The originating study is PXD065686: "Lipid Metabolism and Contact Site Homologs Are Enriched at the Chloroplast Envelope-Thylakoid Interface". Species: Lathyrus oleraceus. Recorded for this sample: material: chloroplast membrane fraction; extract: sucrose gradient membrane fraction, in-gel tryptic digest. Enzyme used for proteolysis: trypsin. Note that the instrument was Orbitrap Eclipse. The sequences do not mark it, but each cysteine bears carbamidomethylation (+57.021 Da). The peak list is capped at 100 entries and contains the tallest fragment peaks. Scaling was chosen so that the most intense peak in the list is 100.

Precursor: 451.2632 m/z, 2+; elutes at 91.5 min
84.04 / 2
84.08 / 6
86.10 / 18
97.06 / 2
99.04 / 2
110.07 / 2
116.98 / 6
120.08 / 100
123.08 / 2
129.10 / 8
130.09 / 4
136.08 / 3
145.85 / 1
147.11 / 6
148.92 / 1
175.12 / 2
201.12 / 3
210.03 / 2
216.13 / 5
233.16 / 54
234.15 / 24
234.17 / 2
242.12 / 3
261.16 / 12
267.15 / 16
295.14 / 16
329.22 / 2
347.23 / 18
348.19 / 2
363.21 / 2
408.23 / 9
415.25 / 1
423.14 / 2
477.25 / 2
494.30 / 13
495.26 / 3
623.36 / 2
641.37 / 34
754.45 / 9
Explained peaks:
immonium K-NH3 84.08
immonium L/I 86.10
immonium F 120.08
y1-H2O 129.10
y1-NH3 130.09
y1 147.11
internal LS 201.12
y2-H2O 216.13
a2 233.16
y2 234.15
b2 261.16
internal FF-CO 267.15
internal FF 295.14
y3-H2O 329.22
y3 347.23
internal FLS 348.19
b3 408.23
y4 494.30
internal FFLS 495.26
y5-H2O 623.36
y5 641.37
y6 754.45
Ranked matches:
1. FLFFLSK (almost certain, 99%)
Calculated mass: 900.5109 Da; Precursor error: +1.0 ppm; Bonds covered: 6 of 6; Measured neutral mass: 900.512 Da; Stretches of unproven order: none